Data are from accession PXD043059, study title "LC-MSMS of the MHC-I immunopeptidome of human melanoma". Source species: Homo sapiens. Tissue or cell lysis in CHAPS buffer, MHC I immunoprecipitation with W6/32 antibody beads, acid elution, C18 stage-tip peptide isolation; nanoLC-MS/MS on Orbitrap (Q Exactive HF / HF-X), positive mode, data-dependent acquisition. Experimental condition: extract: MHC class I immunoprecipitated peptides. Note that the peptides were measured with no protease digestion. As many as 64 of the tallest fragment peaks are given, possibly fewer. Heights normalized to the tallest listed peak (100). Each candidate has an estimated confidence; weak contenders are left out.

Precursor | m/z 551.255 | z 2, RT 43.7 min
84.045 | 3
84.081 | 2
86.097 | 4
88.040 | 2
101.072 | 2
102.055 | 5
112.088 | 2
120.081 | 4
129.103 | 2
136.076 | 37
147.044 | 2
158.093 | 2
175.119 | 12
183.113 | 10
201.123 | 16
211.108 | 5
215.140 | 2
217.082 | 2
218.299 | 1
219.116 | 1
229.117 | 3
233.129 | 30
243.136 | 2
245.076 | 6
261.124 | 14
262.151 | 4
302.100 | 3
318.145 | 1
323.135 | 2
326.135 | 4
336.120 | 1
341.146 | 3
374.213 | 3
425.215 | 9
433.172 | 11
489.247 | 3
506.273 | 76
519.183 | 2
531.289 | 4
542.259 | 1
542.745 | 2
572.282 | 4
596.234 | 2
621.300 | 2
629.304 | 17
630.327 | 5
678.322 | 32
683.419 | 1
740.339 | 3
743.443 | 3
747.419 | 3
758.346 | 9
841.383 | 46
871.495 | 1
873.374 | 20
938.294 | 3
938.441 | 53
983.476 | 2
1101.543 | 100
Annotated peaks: 88.040 [imm(D)], 112.088 [imm(R-17)], 136.076 [imm(Y)], 158.093 [y1-17], 175.119 [y1], 233.129 [a2], 261.124 [b2], 318.145 [internal PYG], 336.120 [internal YGD], 341.146 [internal GDPA], 433.172 [internal PYGD], 489.247 [y4-17], 506.273 [y4], 542.745 [precursor-17^2], 596.234 [b5], 621.300 [y5], 678.322 [y6], 841.383 [y7], 938.441 [y8]
Top candidate: YPYGDPAYR - 0.99
Mods: none; Taxon: Homo sapiens; Residues whose order the peaks leave open: P6-Y8